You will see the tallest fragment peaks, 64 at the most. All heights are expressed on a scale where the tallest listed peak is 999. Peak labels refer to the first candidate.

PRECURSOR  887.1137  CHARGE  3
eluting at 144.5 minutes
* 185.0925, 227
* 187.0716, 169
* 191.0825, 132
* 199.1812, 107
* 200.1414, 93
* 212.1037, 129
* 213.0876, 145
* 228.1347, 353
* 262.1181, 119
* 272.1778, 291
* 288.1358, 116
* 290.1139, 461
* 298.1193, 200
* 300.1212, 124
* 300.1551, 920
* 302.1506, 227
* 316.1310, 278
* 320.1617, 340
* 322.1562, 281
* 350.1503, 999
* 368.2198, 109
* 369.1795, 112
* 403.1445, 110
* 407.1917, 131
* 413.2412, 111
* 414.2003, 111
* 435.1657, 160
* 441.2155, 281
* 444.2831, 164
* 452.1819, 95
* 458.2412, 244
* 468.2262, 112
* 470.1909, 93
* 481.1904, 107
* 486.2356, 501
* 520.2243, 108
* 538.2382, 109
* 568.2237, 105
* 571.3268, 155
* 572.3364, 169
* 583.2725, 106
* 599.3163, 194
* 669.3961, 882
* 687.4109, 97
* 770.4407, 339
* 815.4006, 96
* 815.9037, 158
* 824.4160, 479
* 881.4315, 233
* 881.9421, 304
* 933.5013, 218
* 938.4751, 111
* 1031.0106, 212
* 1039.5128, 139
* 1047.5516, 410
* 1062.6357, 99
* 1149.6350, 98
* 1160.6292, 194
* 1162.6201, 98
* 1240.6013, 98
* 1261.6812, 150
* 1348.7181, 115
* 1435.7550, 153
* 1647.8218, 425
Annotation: {"185.09": "int. PS", "187.07": "int. GE", "200.14": "int. IN-CO", "212.10": "int. NP", "213.09": "int. PD", "228.13": "int. IN", "288.14": "int. EW-CO", "298.12": "int. EW-H2O", "300.12": "int. PDS", "300.16": "b3", "316.13": "int. EW", "413.24": "int. IGEI", "414.20": "int. GEIN", "458.24": "a4", "468.23": "b4-H2O", "486.24": "b4", "571.33": "a5", "572.34": "y5", "599.32": "b5", "669.40": "y6", "770.44": "y7", "815.40": "y15-H2O 2+", "815.90": "y15-NH3 2+", "824.42": "y15 2+", "881.43": "y16 2+", "933.50": "y8", "1031.01": "y19 2+", "1047.55": "y9", "1160.63": "y10", "1261.68": "y11", "1348.72": "y12", "1435.76": "y13", "1647.82": "y15"}
Suggested sequence: GLEWIGEINPDSSTINYTPSLKD[Dehydrated]K - low, 45%; GLEWIGEINPDSSTINYTPS[Dehydrated]LKDK - low, 40%; other - very low, 15%
Same sequence; the site is what is uncertain.
Measured neutral mass: 2658.319 Da

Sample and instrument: Proteins were proteolysed with trypsin. MS/MS on Q Exactive HF, fragmentation by HCD.